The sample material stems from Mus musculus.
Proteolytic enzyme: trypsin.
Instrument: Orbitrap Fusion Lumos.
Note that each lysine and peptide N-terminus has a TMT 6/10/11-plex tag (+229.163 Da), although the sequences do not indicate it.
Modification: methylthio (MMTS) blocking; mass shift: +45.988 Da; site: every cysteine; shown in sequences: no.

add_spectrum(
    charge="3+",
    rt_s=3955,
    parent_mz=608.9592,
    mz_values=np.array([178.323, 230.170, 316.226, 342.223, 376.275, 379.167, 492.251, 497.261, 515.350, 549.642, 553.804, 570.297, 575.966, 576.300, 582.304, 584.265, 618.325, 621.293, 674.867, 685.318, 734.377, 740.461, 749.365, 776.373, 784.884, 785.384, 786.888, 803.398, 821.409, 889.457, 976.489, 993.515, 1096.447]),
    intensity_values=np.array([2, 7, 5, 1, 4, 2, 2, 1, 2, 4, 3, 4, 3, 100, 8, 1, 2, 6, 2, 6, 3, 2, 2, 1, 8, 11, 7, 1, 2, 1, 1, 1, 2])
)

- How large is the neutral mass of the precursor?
  1823.856 Da; that is (m/z − 1.00728) times 3.

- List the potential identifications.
  CIELSCGS(ph)VRK
Estimated confidence: good, 95%
Next best: none found

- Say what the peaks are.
  whole tag = 230.17, y3++ = 316.23, y1 = 376.28, b1 = 379.17, b2 = 492.25, y7-H3PO4++ = 497.26, y2-NH3 = 515.35, y8-H3PO4++ = 553.80, precursor-H3PO4+++ = 576.30, y9-H3PO4++ = 618.33, b3 = 621.29, y10-H3PO4++ = 674.87, b4 = 734.38, b5-H2O = 803.40, b5 = 821.41, y7-H3PO4 = 993.52, b8-H3PO4 = 1096.45

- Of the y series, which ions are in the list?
  y1 and y3.

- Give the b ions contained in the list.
  b1, b2, b3, b4 and b5.